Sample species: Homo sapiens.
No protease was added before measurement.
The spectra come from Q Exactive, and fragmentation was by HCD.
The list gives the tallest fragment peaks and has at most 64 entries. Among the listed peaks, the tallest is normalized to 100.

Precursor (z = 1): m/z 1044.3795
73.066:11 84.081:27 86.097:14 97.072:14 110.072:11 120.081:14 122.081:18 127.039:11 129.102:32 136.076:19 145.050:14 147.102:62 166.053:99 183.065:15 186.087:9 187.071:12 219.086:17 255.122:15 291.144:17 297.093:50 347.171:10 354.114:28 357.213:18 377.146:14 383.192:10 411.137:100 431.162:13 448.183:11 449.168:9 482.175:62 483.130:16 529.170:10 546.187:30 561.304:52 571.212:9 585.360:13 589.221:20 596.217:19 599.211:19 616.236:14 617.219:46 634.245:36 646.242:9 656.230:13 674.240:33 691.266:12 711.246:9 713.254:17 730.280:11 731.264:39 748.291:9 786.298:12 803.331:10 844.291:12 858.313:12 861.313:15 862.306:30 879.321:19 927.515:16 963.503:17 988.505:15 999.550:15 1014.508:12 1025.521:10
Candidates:
1) GEFDNAGGMM(ox), probability 0.99
Elemental formula: C41H61N11O17S2; Precursor mass error: +3.2 ppm; Share of listed intensity explained: 54%; Bonds covered: 8 of 9; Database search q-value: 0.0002; Source protein: Serine/threonine-protein phosphatase PP1-beta catalytic subunit (PPP1CB, P62140); Order not fixed by the main ion series: G1-E2
Matched peaks:
166.05 → y1 +M(ox)
297.09 → y2 +M
354.11 → y3 +G
411.14 → y4 +G
482.18 → y5 +A
596.22 → y6 +N
711.25 → y7 +D
858.31 → y8 +F
187.07 → b2 +GE
449.17 → b4 +FD
634.25 → b6 +NA
691.27 → b7 +G
748.29 → b8 +G
879.32 → b9 +M
546.19 → b5-NH3
616.24 → b6-H2O
617.22 → b6-NH3
674.24 → b7-NH3
730.28 → b8-H2O
731.26 → b8-NH3
861.31 → b9-H2O
862.31 → b9-NH3
186.09 → int(NA)
377.15 → int(FDN)
448.18 → int(FDNA)
120.08 → F immonium